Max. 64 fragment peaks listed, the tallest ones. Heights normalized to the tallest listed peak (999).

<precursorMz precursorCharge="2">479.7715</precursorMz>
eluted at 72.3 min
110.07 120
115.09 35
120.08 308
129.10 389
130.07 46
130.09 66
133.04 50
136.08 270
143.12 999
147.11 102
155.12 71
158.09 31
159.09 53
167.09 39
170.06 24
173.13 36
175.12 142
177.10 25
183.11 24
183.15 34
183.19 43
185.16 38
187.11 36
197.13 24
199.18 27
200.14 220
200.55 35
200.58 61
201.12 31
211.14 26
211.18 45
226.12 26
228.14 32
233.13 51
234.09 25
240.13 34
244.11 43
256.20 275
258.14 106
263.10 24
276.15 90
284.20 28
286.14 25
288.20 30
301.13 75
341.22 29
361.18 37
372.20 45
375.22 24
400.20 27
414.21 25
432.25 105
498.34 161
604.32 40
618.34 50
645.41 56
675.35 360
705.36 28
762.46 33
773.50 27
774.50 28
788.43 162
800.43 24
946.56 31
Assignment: [+57.0215]-ILGWGVEK
Confidence: 90%
Modified residues: carbamidomethylation on the N-terminus
Bond coverage: 7 of 7
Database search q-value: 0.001
Fragment ions: 147.11 [y1] | 276.15 [y2] | 375.22 [y3] | 432.25 [y4] | 675.35 [y6] | 788.43 [y7] | 284.20 [b2] | 341.22 [b3] | 129.10 [y1-H2O] | 130.09 [y1-NH3] | 258.14 [y2-H2O] | 143.12 [a1] | 256.20 [a2] | 244.11 [internal-GW] | 286.14 [internal-GVE] | 301.13 [internal-GWG] | 400.20 [internal-GWGV] | 414.21 [internal-LGWG] | 159.09 [imm. W]

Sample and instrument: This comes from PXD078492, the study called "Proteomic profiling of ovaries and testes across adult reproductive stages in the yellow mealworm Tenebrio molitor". Species: Tenebrio molitor. The sample: material: ovary; time: 1 days post-eclosion. The proteins had been digested by trypsin. The peptide ions were fragmented by HCD; the mass spectrometer was Q Exactive HF.